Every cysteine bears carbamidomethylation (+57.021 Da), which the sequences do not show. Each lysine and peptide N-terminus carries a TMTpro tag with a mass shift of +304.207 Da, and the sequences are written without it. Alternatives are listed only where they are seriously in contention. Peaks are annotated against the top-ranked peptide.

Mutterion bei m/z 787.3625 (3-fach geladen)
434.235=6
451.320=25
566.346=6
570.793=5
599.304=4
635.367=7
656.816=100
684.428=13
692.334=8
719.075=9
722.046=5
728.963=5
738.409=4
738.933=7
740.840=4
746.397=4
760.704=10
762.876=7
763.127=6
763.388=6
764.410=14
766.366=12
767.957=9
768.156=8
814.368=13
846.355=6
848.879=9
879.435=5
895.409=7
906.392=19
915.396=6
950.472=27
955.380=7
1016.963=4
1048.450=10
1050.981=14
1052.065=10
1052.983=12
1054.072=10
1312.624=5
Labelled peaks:
451.320: y1
566.346: y2
1048.450: y6
434.235: b4++
570.793: b6++
599.304: b7++
1312.624: b8
656.816: b8++
692.334: b9++
814.368: b11++
955.380: b13++
635.367: y3-H3PO4
764.410: y4-H3PO4
879.435: y5-H3PO4
950.472: y6-H3PO4
740.840: b10-H2O++
848.879: b12-H3PO4++
906.392: b13-H3PO4++
Sequence: NRYECLGDADES[Phospho]DK (99%)
PTMs: phosphorylation on S12
Elemental formula: C82[13C]14H153N22[15N]4O38PS
Precursor mass error: +0.3 ppm
Intensity explained: 61%
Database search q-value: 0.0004
Protein: RNA-binding protein, putative (PF3D7_1110400, Q8IIQ7)
Order not fixed by the main ion series: N1-E4, C5-L6, D10-E11

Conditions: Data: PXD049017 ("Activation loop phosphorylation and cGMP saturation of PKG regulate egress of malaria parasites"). The specimen is from Plasmodium falciparum 3D7. Sample details: strain: 3D7; material: schizonts; treatment: compound 2 for 2 h then washout for 15 min; extract: phosphopeptides (SMOAC TiO2 and Fe-NTA), high pH reversed-phase fraction; tmt mix: PKG-GFP control, pkg T695A and pkg T695E lines (rapamycin treated), 3 biological x 2 technical replicates; fraction: 4. The digestion used trypsin. Peptides were fragmented with CID and the spectra were recorded on Orbitrap Eclipse.